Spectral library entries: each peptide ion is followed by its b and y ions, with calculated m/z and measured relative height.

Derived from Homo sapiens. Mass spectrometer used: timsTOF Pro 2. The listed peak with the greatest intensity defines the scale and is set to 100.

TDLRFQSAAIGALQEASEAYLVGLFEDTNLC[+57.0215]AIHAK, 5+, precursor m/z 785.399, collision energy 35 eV
709.8403(100) [y12++],
616.3251(81) [b12++],
460.2352(59) [b8++],
672.8671(59) [b13++],
424.7167(53) [b7++],
1126.0568(52) [y20++],
982.5009(49) [y17++],
495.7538(43) [b9++],
1531.7573(39) [y13+],
580.8066(38) [b11++],
552.2958(38) [b10++],
794.8931(37) [y14++],
844.4272(36) [y15++],
900.9693(36) [y16++],
1018.0195(32) [y18++],
761.3940(32) [b6+],
468.2929(32) [y4+],
1161.5753(32) [y21++],
355.2088(31) [y3+],
699.3607(30) [y6+],
1062.0238(30) [b20++],
1082.5408(30) [y19++],
1231.6429(30) [b12+],
919.4632(29) [b8+],
944.9736(26) [b18++],
990.5003(25) [b9+],
980.4922(23) [b19++],
848.4261(23) [b7+],
766.3823(22) [y13++],
1271.6049(22) [y11+],
812.4447(22) [y7+],
1118.5659(21) [b21++],
1410.6973(18) [y26++],
1142.5623(17) [y10+],
1160.6058(17) [b11+],
1418.6732(16) [y12+],
539.3300(15) [y5+],
926.4877(13) [y8+],
1103.5844(3) [b10+]

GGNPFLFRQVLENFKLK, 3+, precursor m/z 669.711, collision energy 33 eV
890.0194(100) [y14++],
637.8826(45) [y10++],
767.9589(40) [y12++],
260.1969(38) [y2+],
558.8011(34) [b10++],
891.5298(34) [y7+],
1017.5265(33) [b9+],
473.2143(32) [b5+],
615.3431(31) [b11++],
388.2918(31) [y3+],
711.4168(31) [y11++],
1118.6569(27) [y9+],
874.4676(27) [b15++],
990.5983(27) [y8+],
535.3602(26) [y4+],
229.0931(24) [b3+],
841.4930(23) [y13++],
1472.7645(20) [b13+],
947.0409(17) [y15++],
778.4457(17) [y6+],
649.4032(14) [y5+],
586.2984(13) [b6+]

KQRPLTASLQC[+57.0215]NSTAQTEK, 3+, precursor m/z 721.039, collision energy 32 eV
793.4094(100) [b14++],
519.7297(75) [y9++],
583.7590(70) [y10++],
764.3785(69) [y7+],
642.3481(64) [b11++],
562.3328(62) [b10++],
1008.0024(62) [b18++],
1017.0076(61) [y18++],
1123.6582(53) [b10+],
892.9572(51) [b16++],
683.8170(47) [y12++],
878.4214(46) [y8+],
677.3464(45) [y6+],
1038.4520(45) [y9+],
576.2988(44) [y5+],
623.3987(39) [b5+],
995.5997(33) [b9+],
795.4835(31) [b7+],
498.3035(14) [b9++],
882.5156(13) [b8+],
1166.5106(12) [y10+]

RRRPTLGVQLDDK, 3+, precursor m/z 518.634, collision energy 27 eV
262.1397(100) [y2+],
646.8809(73) [b11++],
704.3944(68) [b12++],
589.3674(61) [b10++],
377.1667(58) [y3+],
532.8254(48) [b9++]

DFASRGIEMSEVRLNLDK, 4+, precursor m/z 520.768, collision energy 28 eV
667.3427(100) [y11++],
634.2944(81) [b6+],
493.7851(77) [y8++],
375.2238(74) [y3+],
602.3508(73) [y5+],
537.3011(70) [y9++],
986.5629(68) [y8+],
830.4460(64) [y14++],
262.1397(64) [y2+],
429.2638(63) [y7++],
857.5203(63) [y7+],
602.8214(61) [y10++],
752.3954(58) [y13++],
661.8059(57) [b12++],
747.3784(36) [b7+]

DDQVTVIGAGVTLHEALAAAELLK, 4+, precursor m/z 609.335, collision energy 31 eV
768.4432(100) [y15++],
583.3324(92) [y11++],
502.3235(89) [y4+],
322.7025(82) [y6++],
828.5189(81) [y8+],
739.9325(80) [y14++],
373.2809(71) [y3+],
639.8745(61) [y12++],
832.4725(57) [y17++],
1028.5986(55) [y10+],
359.1198(54) [b3+],
658.3043(54) [b6+],
690.3983(53) [y13++],
644.3978(50) [y6+],
803.9618(47) [y16++],
889.0145(47) [y18++],
715.4349(44) [y7+],
559.2358(38) [b5+],
260.1969(38) [y2+],
1165.6576(33) [y11+],
828.4098(30) [b8+],
771.3883(26) [b7+],
899.5560(24) [y9+],
458.1881(7) [b4+]

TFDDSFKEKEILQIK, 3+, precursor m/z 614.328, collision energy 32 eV
614.2800(100) [b10++],
743.4662(53) [y6+],
681.9032(48) [y11++],
739.4167(38) [y12++],
249.1234(37) [b2+],
421.1900(37) [b7++],
796.9302(35) [y13++],
1000.6037(33) [y8+],
727.3641(32) [b12++],
614.4236(28) [y5+],
388.2554(25) [y3+],
1275.7671(25) [y10+],
870.4644(24) [y14++],
841.3727(23) [b7+],
791.3934(21) [b13++],
364.1503(19) [b3+],
501.3395(16) [y4+]

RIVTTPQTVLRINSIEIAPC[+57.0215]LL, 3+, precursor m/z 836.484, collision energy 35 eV
502.2694(100) [y4+],
1003.5915(78) [b18++],
847.0096(67) [b15++],
1132.1332(59) [b20++],
689.9301(51) [b12++],
571.3562(43) [b5+],
911.5309(42) [b16++],
968.0729(38) [b17++],
555.3375(37) [b10++],
790.4676(37) [b14++],
796.4676(37) [b7+],
405.2166(35) [y3+],
1129.5922(29) [y10+],
573.3065(26) [y5+],
815.4332(24) [y7+],
686.3906(8) [y6+]

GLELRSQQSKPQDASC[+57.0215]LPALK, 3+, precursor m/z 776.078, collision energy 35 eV
771.9009(100) [y14++],
564.3120(98) [b10++],
500.2645(94) [b9++],
788.4335(87) [y7+],
769.8997(82) [b14++],
974.4976(61) [y9+],
949.9731(59) [b17++],
734.3812(54) [b13++],
1199.6089(48) [y11+],
1467.7550(37) [b13+],
1127.6167(34) [b10+],
999.5218(22) [b9+],
912.4897(20) [b8+]

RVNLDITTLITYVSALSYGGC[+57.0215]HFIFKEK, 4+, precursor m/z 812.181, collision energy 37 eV
1054.0195(100) [y18++],
620.8666(65) [b11++],
795.4485(65) [b14++],
872.4298(65) [y15++],
828.9138(63) [y14++],
611.8055(61) [y10++],
931.0251(59) [b17++],
793.3952(59) [y13++],
1003.4957(58) [y17++],
736.8532(56) [y12++],
921.9640(54) [y16++],
513.8007(53) [b9++],
1139.6783(51) [b10+],
370.2197(49) [b3+],
1167.1035(49) [y20++],
570.3428(46) [b10++],
598.3307(45) [b5+],
1217.6274(44) [y21++],
1222.6038(44) [y10+],
711.4148(41) [b6+],
1026.5942(39) [b9+],
404.2504(38) [y3+],
1240.7260(36) [b11+],
913.5101(35) [b8+],
1110.5615(35) [y19++],
1165.5823(31) [y9+],
1012.5568(30) [b18++],
457.2587(26) [b8++],
1108.5608(24) [y8+],
812.4625(19) [b7+],
693.3372(17) [y11++],
1472.6991(12) [y12+]

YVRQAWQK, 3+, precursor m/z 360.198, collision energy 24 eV
458.2616(100) [y7++],
402.7112(54) [b6++],
461.2507(54) [y3+],
408.7274(46) [y6++],
660.3464(44) [y5+],
275.1714(43) [y2+],
532.2878(39) [y4+],
419.2401(32) [b3+],
804.4152(29) [b6+],
547.2987(29) [b4+],
618.3358(28) [b5+],
816.4475(26) [y6+]

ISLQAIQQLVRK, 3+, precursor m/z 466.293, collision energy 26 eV
598.8773(100) [y10++],
402.2823(98) [y3+],
542.3353(98) [y9++],
771.4835(94) [y6+],
642.3933(93) [y11++],
884.5676(89) [y7+],
643.4250(88) [y5+],
882.5043(85) [b8+],
478.3060(81) [y8++],
515.3664(71) [y4+],
626.3872(63) [b6+],
955.6047(61) [y8+],
754.4457(55) [b7+],
1083.6633(29) [y9+]